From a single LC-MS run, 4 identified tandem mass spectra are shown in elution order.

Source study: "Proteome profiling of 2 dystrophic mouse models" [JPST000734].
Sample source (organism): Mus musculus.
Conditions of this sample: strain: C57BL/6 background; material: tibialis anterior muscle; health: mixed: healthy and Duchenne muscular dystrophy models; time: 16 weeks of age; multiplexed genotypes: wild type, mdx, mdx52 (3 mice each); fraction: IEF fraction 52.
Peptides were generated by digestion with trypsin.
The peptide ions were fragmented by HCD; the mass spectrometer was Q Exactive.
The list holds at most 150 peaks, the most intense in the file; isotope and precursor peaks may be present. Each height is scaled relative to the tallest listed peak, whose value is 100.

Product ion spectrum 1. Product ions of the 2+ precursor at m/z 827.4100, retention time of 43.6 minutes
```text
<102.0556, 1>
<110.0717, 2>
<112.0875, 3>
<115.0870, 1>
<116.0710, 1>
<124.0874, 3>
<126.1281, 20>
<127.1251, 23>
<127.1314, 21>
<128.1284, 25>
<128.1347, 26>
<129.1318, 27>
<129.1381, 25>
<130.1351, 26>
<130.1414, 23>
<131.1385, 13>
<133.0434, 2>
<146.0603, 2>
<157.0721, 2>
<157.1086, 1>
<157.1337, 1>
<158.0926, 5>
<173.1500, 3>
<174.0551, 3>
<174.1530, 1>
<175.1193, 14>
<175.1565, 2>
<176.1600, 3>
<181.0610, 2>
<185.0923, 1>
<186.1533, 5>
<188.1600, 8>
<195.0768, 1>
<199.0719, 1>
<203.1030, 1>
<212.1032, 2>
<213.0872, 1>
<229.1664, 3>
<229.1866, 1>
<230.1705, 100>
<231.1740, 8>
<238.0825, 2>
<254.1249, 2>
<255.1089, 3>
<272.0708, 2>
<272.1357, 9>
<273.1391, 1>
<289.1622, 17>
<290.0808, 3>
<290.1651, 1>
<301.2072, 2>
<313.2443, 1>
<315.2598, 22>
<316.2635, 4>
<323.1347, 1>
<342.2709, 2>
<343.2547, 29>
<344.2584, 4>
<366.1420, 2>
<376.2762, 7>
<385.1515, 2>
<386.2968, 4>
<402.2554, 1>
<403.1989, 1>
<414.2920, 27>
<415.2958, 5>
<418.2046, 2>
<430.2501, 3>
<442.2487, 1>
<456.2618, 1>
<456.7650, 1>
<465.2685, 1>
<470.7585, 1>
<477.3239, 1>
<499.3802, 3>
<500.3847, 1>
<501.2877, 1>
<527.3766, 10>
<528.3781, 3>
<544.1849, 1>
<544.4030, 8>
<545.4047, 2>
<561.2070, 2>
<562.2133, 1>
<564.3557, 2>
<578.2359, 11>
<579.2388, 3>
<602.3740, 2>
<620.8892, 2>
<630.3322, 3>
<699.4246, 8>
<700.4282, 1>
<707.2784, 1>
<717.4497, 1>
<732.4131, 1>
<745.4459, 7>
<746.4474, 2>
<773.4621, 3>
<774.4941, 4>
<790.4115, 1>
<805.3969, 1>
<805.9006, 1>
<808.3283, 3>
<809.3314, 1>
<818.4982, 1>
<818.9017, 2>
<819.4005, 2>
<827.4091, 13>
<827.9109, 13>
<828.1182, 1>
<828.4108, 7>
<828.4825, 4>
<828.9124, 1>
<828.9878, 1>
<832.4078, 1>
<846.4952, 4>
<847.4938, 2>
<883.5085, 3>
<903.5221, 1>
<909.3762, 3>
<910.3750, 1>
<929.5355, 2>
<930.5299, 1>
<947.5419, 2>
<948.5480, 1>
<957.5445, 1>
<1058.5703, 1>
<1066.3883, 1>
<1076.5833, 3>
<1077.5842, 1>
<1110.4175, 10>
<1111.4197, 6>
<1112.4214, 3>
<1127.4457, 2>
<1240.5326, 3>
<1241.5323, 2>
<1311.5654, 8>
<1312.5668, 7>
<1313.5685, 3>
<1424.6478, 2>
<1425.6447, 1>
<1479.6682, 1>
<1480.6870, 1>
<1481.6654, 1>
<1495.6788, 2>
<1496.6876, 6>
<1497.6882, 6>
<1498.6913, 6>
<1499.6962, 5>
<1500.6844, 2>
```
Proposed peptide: [TMT6plex]-IAIW[Dioxidation]TTEC[Carbamidomethyl]ENR
Estimated confidence: 90%
Molecular formula: C67[13C]4H113N18[15N]O24S
Theoretical neutral mass: 1652.8031 Da
Cleavages seen: 10 of 10
Source protein: Eukaryotic translation initiation factor 4E (Eif4e, P63073)
Position in protein: 163-173
Observed mass: 1652.805 Da
Assigned peaks: 230.17 is whole tag, 343.25 is b1, 129.13 is reporter, 414.29 is b2, 130.14 is reporter, 128.13 is reporter, 129.14 is reporter, 128.13 is reporter, 130.14 is reporter, 127.13 is reporter, 315.26 is a1, 127.13 is reporter, 126.13 is reporter, 289.16 is y2, 175.12 is y1, 131.14 is reporter, 827.41 is prec 2+, 827.91 is prec 2+ M+1, 578.24 is y4, 1110.42 is y8-NH3, 527.38 is b3, 272.14 is y2-NH3, 1311.57 is y10, 231.17 is whole tag M+1, 1312.57 is y10 M+1, 828.41 is prec 2+ M+2, 745.45 is b4, 1111.42 is y8-NH3 M+1, 158.09 is y1-NH3, 415.30 is b2 M+1, 344.26 is b1 M+1, 386.30 is a2, 316.26 is a1 M+1, 846.50 is b5, 290.08 is int EC[Carbamidomethyl], 499.38 is a3, 1076.58 is b7, 528.38 is b3 M+1, 112.09 is immonium R-NH3, 1112.42 is y8-NH3 M+2, 1313.57 is y10 M+2, 909.38 is y7, 1240.53 is y9, 579.24 is y4 M+1, 808.33 is y6, 1241.53 is y9 M+1, 947.54 is b6, 819.40 is prec-NH3 2+ M+1, 746.45 is b4 M+1, 133.04 is immonium C(cam), 272.07 is int EC[Carbamidomethyl]-H2O, 929.54 is b6-H2O, 818.90 is prec-NH3 2+, 561.21 is y4-NH3, 1127.45 is y8, 847.49 is b5 M+1, 418.20 is y3, 707.28 is y5, 102.06 is immonium E, 1077.58 is b7 M+1, 717.45 is a4, 290.17 is y2 M+1, 910.38 is y7 M+1, 828.91 is prec 2+ M+3, 818.50 is a5, 948.55 is b6 M+1, 403.20 is int AIW[Dioxidation], 185.09 is int TT-H2O, 809.33 is y6 M+1, 157.11 is y1-H2O, 203.10 is int TT, 273.14 is y2-NH3 M+1, 562.21 is y4-NH3 M+1, 500.38 is a3 M+1, 1058.57 is b7-H2O

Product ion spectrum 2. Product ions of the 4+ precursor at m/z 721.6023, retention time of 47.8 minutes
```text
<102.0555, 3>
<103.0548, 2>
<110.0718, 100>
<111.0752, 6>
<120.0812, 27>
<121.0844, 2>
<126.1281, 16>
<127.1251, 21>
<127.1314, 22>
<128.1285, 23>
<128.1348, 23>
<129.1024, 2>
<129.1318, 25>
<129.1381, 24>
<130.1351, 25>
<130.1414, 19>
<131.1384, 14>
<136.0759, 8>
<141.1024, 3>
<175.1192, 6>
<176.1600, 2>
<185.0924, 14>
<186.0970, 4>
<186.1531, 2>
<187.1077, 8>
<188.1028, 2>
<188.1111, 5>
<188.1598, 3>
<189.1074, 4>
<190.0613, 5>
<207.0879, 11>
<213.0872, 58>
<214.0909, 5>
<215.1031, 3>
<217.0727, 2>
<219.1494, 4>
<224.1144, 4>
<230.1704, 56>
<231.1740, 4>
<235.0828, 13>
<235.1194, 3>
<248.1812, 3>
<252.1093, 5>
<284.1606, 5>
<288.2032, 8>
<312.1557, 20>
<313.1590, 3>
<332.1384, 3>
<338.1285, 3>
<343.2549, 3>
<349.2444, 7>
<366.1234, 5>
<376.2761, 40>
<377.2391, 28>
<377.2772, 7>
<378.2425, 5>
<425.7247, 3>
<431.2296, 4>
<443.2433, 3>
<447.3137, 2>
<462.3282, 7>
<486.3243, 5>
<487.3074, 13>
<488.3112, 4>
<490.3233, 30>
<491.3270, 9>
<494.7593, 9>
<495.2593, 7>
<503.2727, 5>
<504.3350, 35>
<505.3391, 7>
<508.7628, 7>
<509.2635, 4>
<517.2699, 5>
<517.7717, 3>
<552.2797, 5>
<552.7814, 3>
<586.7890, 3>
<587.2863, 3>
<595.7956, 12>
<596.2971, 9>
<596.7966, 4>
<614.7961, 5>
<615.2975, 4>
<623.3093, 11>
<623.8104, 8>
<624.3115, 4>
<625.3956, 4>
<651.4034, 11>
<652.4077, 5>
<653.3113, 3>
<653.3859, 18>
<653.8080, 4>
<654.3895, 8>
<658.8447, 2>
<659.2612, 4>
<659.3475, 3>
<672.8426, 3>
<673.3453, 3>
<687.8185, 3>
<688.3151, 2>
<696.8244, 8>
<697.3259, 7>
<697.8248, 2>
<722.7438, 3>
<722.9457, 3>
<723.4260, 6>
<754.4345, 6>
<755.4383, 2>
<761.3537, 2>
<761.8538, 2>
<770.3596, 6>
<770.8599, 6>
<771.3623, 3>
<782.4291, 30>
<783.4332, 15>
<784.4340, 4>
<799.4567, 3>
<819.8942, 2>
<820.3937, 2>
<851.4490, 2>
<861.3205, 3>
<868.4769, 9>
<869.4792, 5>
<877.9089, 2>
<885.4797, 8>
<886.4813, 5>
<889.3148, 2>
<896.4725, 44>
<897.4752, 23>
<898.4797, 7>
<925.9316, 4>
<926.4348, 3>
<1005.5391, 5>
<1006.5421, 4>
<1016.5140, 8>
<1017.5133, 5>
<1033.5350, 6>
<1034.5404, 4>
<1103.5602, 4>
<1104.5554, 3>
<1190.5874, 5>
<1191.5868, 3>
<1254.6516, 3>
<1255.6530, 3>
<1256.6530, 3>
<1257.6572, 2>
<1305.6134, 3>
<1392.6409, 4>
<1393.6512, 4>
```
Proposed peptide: [TMT6plex]-FIYENHPDVFSDSSMD[Dehydrated]HFQK[TMT6plex]
Estimated confidence: 90%
Molecular formula: C126[13C]8H189N29[15N]2O38S
Theoretical neutral mass: 2882.3740 Da
Cleavages seen: 17 of 19
Source protein: Myozenin-1 (Myoz1, Q9JK37)
Position in protein: 70-89
Observed mass: 2882.380 Da
Assigned peaks: 110.07 is immonium H, 213.09 is int PD, 230.17 is whole tag, 896.47 is b5, 376.28 is y1, 504.34 is y2, 490.32 is b2, 782.43 is b4, 377.24 is b1, 120.08 is immonium F, 130.14 is reporter, 129.13 is reporter, 129.14 is reporter, 128.13 is reporter, 128.13 is reporter, 897.48 is b5 M+1, 127.13 is reporter, 127.13 is reporter, 312.16 is int PDV, 130.14 is reporter, 653.39 is b3, 126.13 is reporter, 783.43 is b4 M+1, 185.09 is int PD-CO, 131.14 is reporter, 235.08 is int D[Dehydrated]H, 487.31 is y2-NH3, 595.80 is y8 2+, 651.40 is y3, 207.09 is int D[Dehydrated]H-CO, 623.31 is b8 2+, 596.30 is y8 2+ M+1, 491.33 is b2 M+1, 868.48 is a5, 623.81 is b8 2+ M+1, 654.39 is b3 M+1, 1016.51 is y6, 696.82 is y10 2+, 187.11 is int DV-CO, 885.48 is y5, 136.08 is immonium Y, 505.34 is y2 M+1, 508.76 is y6 2+, 697.33 is y10 2+ M+1, 377.28 is y1 M+1, 349.24 is a1, 898.48 is b5 M+2, 462.33 is a2, 111.08 is immonium H M+1, 770.86 is y11 2+ M+1, 754.43 is a4, 1033.54 is b6, 770.36 is y11 2+, 378.24 is b1 M+1, 552.28 is y7 2+, 614.80 is b8-NH3 2+, 214.09 is int PD M+1, 1005.54 is a6, 517.27 is b6 2+, 366.12 is int MD[Dehydrated]H, 1017.51 is y6 M+1, 869.48 is a5 M+1, 886.48 is y5 M+1, 652.41 is y3 M+1, 252.11 is int NH, 486.32 is y2-H2O, 1190.59 is y8, 186.10 is int PD-CO M+1, 784.43 is b4 M+2, 231.17 is whole tag M+1, 488.31 is y2-NH3 M+1, 509.26 is y6 2+ M+1, 1392.64 is y10, 596.80 is y8 2+ M+2, 925.93 is y14 2+, 653.81 is y9 2+ M+1, 615.30 is b8-NH3 2+ M+1, 625.40 is a3, 224.11 is int NH-CO, 624.31 is b8 2+ M+2, 1034.54 is b6 M+1, 1006.54 is a6 M+1, 1393.65 is y10 M+1, 1103.56 is y7, 313.16 is int PDV M+1, 235.12 is int HP, 1191.59 is y8 M+1, 443.24 is y5 2+, 926.43 is y14 2+ M+1, 653.31 is y9 2+, 1104.56 is y7 M+1, 215.10 is int DV, 517.77 is b6 2+ M+1, 552.78 is y7 2+ M+1, 672.84 is b9 2+, 587.29 is y8-NH3 2+, 1305.61 is y9, 687.82 is y10-H2O 2+, 586.79 is y8-H2O 2+, 771.36 is y11 2+ M+2, 102.06 is immonium E, 673.35 is b9 2+ M+1, 697.82 is y10 2+ M+2, 755.44 is a4 M+1, 761.35 is y11-H2O 2+, 121.08 is immonium F M+1, 819.89 is y12 2+, 820.39 is y12 2+ M+1, 688.32 is y10-H2O 2+ M+1, 761.85 is y11-H2O 2+ M+1

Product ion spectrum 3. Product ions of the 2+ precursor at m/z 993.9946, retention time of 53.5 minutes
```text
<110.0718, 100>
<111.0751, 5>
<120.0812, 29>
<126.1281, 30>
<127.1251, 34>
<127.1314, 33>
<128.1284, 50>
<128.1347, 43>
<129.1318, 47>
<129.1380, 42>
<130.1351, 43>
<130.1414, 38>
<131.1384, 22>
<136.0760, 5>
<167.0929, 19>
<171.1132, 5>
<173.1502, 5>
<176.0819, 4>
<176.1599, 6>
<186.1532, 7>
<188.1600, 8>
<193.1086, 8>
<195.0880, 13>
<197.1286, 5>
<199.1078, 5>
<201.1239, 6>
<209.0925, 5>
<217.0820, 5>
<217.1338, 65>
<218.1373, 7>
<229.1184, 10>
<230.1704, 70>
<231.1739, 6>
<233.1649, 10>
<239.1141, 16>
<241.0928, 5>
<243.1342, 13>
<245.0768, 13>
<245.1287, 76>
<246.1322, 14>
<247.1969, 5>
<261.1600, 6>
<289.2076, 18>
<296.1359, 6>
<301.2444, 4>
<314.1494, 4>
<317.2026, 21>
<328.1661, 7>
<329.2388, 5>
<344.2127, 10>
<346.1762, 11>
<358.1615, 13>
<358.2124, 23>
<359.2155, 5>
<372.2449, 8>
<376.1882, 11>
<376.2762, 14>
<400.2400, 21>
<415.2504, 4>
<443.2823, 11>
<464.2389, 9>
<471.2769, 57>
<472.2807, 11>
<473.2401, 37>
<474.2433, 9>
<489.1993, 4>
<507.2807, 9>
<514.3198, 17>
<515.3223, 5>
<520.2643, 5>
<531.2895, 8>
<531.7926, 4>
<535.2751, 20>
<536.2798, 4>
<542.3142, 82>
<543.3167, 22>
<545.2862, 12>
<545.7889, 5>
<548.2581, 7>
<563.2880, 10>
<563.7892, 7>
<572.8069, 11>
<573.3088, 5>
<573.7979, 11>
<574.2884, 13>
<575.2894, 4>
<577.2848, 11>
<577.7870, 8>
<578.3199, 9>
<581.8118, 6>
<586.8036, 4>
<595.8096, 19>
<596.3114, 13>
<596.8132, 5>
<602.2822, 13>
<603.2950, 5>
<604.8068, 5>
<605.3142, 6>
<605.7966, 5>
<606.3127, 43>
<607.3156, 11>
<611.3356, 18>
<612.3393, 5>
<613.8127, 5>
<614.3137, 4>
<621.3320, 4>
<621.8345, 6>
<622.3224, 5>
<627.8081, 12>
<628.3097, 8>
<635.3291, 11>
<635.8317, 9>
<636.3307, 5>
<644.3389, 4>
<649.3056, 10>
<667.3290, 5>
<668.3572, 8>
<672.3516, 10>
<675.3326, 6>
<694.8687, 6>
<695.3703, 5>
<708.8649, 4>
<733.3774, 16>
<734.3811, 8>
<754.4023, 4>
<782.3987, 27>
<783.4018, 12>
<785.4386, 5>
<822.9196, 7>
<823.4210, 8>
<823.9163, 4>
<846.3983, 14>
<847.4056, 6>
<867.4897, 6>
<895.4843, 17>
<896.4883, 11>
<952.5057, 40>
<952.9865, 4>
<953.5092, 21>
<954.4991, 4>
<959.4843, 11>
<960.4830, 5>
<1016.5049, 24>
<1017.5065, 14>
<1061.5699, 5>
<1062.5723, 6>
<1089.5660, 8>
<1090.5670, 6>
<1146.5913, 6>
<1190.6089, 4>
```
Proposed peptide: [TMT6plex]-SM[Oxidation]AAS[Dehydrated]GNLGHTPFLDEL
Estimated confidence: 85%
Could also be: none of these, probability 15%
Molecular formula: C84[13C]4H136N21[15N]O28S
Theoretical neutral mass: 1985.9720 Da
Cleavages seen: 10 of 16
Source protein: Cytochrome b-c1 complex subunit 2, mitochondrial (Uqcrc2, Q9DB77)
Position in protein: 437-453
Observed mass: 1985.975 Da
Assigned peaks: 110.07 is immonium H, 542.31 is b4-CH4SO, 230.17 is whole tag, 471.28 is b3-CH4SO, 128.13 is reporter, 129.13 is reporter, 128.13 is reporter, 130.14 is reporter, 606.31 is b4, 129.14 is reporter, 952.51 is b9-CH4SO, 130.14 is reporter, 473.24 is int PFLD, 127.13 is reporter, 127.13 is reporter, 126.13 is reporter, 120.08 is immonium F, 782.40 is b7-CH4SO, 1016.50 is b9, 358.21 is int PFL, 131.14 is reporter, 543.32 is b4-CH4SO M+1, 400.24 is b2-CH4SO, 953.51 is b9-CH4SO M+1, 317.20 is b1, 535.28 is b3, 611.34 is b5-CH4SO, 289.21 is a1, 895.48 is b8-CH4SO, 733.38 is y6, 1017.51 is b9 M+1, 846.40 is b7, 243.13 is y2-H2O, 358.16 is y3-H2O, 602.28 is int PFLDE, 627.81 is b11 2+, 783.40 is b7-CH4SO M+1, 346.18 is int TPF, 607.32 is b4 M+1, 959.48 is b8, 577.28 is b10 2+, 896.49 is b8-CH4SO M+1, 472.28 is b3-CH4SO M+1, 376.19 is int FLD, 507.28 is a3, 474.24 is int PFLD M+1, 464.24 is b2, 578.32 is a4, 628.31 is b11 2+ M+1, 577.79 is b10 2+ M+1, 668.36 is b6-CH4SO, 734.38 is y6 M+1, 1089.57 is b10-CH4SO, 328.17 is int TPF-H2O, 296.14 is int GHT, 1090.57 is b10-CH4SO M+1, 675.33 is b5, 847.41 is b7 M+1, 231.17 is whole tag M+1, 111.08 is immonium H M+1, 241.09 is int S[Dehydrated]GN, 359.22 is int PFL M+1, 667.33 is b12-H2O 2+, 960.48 is b8 M+1, 612.34 is b5-CH4SO M+1, 536.28 is b3 M+1, 1190.61 is b11-CH4SO

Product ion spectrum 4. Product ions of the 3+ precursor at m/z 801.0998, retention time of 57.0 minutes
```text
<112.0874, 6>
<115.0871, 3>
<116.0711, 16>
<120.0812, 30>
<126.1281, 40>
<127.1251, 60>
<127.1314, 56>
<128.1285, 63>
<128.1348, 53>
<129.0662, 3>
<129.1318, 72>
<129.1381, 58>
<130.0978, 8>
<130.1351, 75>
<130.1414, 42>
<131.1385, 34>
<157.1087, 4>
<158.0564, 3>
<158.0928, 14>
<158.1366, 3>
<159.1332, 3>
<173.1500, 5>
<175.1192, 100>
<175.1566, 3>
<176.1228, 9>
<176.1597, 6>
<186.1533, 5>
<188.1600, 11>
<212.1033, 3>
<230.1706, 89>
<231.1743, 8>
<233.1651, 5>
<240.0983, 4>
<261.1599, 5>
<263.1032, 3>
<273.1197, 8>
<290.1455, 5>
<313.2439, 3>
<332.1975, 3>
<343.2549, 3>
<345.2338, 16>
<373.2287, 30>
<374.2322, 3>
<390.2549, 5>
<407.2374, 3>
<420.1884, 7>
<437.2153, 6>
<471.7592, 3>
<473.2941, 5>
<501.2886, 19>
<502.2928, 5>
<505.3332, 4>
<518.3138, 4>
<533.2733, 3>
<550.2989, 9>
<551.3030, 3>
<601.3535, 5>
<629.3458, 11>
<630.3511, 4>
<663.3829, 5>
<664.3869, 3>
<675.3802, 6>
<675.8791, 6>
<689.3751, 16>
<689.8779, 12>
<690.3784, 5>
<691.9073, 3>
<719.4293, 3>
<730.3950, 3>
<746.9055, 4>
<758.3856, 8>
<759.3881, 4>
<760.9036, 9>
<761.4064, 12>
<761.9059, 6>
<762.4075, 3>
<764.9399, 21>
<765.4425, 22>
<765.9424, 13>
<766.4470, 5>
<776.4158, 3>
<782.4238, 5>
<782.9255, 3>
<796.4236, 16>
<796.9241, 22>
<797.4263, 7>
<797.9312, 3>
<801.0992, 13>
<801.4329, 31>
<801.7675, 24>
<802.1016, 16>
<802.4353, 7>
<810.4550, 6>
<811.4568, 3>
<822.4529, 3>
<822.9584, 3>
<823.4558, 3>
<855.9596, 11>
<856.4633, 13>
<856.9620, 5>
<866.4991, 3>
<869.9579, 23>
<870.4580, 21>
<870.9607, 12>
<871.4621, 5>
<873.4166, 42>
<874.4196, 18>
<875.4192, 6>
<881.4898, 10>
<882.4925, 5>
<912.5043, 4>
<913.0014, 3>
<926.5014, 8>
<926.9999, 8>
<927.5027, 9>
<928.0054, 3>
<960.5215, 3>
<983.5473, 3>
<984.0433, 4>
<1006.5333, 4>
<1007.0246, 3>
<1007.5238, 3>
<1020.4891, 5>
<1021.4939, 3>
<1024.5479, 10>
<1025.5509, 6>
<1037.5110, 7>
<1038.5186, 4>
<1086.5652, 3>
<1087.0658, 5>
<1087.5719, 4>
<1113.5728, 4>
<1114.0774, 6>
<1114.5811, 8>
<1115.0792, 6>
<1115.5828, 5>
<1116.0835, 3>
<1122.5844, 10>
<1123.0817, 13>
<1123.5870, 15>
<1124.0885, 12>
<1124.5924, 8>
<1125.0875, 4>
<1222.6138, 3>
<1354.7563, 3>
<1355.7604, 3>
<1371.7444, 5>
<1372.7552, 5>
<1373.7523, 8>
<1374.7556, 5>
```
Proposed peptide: [TMT6plex]-E[Methyl]QQEDFK[TMT6plex]E[Methyl]AFLLFDR
Estimated confidence: 90%
Molecular formula: C105[13C]8H171N23[15N]2O32
Theoretical neutral mass: 2400.2731 Da
Cleavages seen: 14 of 14
Source protein: Myosin light chain 1/3, skeletal muscle isoform (Myl1, P05977)
Position in protein: 44-58
Observed mass: 2400.278 Da
Assigned peaks: 175.12 is y1, 230.17 is whole tag, 130.14 is reporter, 129.13 is reporter, 128.13 is reporter, 127.13 is reporter, 129.14 is reporter, 127.13 is reporter, 128.13 is reporter, 130.14 is reporter, 873.42 is b5, 126.13 is reporter, 131.14 is reporter, 801.43 is prec 3+ M+1, 120.08 is immonium F, 373.23 is b1, 801.77 is prec 3+ M+2, 869.96 is b10 2+, 765.44 is y10 2+ M+1, 796.92 is b9 2+ M+1, 764.94 is y10 2+, 870.46 is b10 2+ M+1, 501.29 is b2, 874.42 is b5 M+1, 796.42 is b9 2+, 689.38 is b7 2+, 345.23 is a1, 802.10 is prec 3+ M+3, 158.09 is y1-NH3, 765.94 is y10 2+ M+2, 801.10 is prec 3+, 761.41 is b8 2+ M+1, 870.96 is b10 2+ M+2, 689.88 is b7 2+ M+1, 629.35 is b3, 1024.55 is y8, 881.49 is y7, 927.50 is b11 2+ M+2, 760.90 is b8 2+, 176.12 is y1 M+1, 550.30 is y4, 273.12 is y2-NH3, 926.50 is b11 2+, 231.17 is whole tag M+1, 758.39 is b4, 927.00 is b11 2+ M+1, 797.43 is b9 2+ M+2, 420.19 is y3-NH3, 437.22 is y3, 761.91 is b8 2+ M+2, 112.09 is immonium R-NH3, 810.46 is y6, 875.42 is b5 M+2, 1025.55 is y8 M+1, 233.17 is int FL-CO, 663.38 is y5, 690.38 is b7 2+ M+2, 473.29 is a2, 1020.49 is b6, 601.35 is a3, 882.49 is y7 M+1, 290.15 is y2, 766.45 is y10 2+ M+3, 871.46 is b10 2+ M+3, 261.16 is int FL, 502.29 is b2 M+1, 1006.53 is y8-H2O, 630.35 is b3 M+1, 157.11 is y1-H2O, 505.33 is int FK[TMT6plex], 759.39 is b4 M+1, 797.93 is b9 2+ M+3, 730.40 is a4, 533.27 is y4-NH3, 822.45 is y11 2+, 928.01 is b11 2+ M+3, 374.23 is b1 M+1, 664.39 is y5 M+1, 822.96 is y11 2+ M+1, 551.30 is y4 M+1, 762.41 is b8 2+ M+3, 332.20 is y5 2+, 811.46 is y6 M+1, 263.10 is int DF, 1021.49 is b6 M+1, 823.46 is y11 2+ M+2, 719.43 is int FK[TMT6plex]E[Methyl]A